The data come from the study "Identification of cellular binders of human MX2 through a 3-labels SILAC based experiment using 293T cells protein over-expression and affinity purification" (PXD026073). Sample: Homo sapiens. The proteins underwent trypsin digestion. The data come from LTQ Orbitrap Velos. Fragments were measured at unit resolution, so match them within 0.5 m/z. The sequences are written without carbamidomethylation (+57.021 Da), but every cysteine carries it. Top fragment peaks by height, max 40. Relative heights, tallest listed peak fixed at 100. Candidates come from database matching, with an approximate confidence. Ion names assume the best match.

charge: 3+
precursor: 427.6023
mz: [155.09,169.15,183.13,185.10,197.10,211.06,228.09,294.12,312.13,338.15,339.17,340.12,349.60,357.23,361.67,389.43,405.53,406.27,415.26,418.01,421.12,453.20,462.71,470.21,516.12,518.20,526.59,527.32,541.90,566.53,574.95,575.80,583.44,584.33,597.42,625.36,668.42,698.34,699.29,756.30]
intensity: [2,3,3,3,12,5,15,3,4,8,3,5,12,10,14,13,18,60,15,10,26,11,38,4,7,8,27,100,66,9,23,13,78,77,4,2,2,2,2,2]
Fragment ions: b2-17 = 211.06 | b2 = 228.09 | b3-17 = 340.12 | y6(2+) = 349.60 | b3 = 357.23 | y7(2+) = 406.27 | b4-17 = 453.20 | y8(2+) = 462.71 | b4 = 470.21 | y9(2+) = 527.32 | b10-18(2+) = 541.90 | b5 = 583.44 | y6 = 698.34
Candidate sequences: {"INEILSNALK(+4.03)R(+6.02)": "99%"}
Chemical formula: C49[13C]6H95[2H]4N17O17
Precursor error: -0.5 ppm
Share of listed intensity explained: 56%
Cleavages seen: 4 of 10
Protein match: Heterogeneous nuclear ribonucleoprotein M (HNRNPM, P52272)
Precursor neutral mass: 1279.785 Da
Order taken from the database: I1-N2, S6-R11